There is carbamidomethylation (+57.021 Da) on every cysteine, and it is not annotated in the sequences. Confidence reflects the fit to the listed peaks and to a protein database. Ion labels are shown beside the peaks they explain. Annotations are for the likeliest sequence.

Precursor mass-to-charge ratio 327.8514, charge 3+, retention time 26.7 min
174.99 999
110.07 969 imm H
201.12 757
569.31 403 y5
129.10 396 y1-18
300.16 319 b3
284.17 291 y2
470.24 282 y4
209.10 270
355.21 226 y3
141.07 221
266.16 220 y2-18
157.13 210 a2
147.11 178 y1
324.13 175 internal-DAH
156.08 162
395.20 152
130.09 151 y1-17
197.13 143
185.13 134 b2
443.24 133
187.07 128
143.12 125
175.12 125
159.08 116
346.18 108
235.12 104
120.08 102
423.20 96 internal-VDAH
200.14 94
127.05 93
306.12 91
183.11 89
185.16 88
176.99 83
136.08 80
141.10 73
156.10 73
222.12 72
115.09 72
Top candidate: LADIVDAHK - confident
Modified residues: none
Error: +3.3 ppm
Cleavages seen: 7 of 8
Neutral mass: 980.532 Da
Stretches of unproven order: L1-A2

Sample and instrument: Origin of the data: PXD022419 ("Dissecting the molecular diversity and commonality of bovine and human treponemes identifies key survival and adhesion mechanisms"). Experimental condition: material: cell pellet. The digesting enzyme was trypsin. The instrument used was Q Exactive.